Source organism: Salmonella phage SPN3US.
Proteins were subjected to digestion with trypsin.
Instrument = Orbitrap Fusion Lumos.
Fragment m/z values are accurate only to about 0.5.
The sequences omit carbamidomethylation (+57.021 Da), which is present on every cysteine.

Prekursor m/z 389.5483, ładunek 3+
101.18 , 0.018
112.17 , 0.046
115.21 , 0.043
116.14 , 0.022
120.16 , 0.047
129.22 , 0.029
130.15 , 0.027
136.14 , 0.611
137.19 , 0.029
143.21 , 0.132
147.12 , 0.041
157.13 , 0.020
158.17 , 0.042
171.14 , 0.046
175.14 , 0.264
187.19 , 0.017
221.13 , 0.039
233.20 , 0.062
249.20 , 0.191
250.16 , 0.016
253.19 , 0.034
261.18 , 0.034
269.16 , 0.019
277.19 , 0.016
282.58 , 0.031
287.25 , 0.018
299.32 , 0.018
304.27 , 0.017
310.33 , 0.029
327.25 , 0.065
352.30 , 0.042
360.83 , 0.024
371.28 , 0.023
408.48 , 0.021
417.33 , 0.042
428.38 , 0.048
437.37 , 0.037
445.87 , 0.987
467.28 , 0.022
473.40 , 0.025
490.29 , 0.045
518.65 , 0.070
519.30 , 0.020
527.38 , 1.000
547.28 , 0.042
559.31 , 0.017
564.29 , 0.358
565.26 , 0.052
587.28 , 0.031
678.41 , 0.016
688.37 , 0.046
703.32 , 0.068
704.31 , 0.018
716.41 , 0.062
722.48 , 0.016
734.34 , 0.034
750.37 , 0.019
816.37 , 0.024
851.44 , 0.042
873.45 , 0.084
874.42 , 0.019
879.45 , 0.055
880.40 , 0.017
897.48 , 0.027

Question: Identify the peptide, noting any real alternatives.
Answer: LYGLRPYER
Est. probability: 99%

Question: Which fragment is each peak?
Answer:
* 175.14 = y1+
* 467.28 = y3+
* 564.29 = y4+
* 360.83 = y5++
* 417.33 = y6++
* 445.87 = y7++
* 527.38 = y8++
* 873.45 = y7-NH3+
* 249.20 = a2+
* 136.14 = Y immonium
* 565.26 = y4+ 13C
* 874.42 = y7-NH3+ 13C

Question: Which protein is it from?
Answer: Putative virion structural protein 24 (SPN3US_0255, G5DEZ8), residues 246 to 254.

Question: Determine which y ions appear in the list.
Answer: y1, y3, y4, y5, y6, y7 and y8.

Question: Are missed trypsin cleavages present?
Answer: No, none.

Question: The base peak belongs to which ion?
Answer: The signal at m/z 527.38 is annotated y8++: the last 8 residues (YGLRPYER), charge 2+.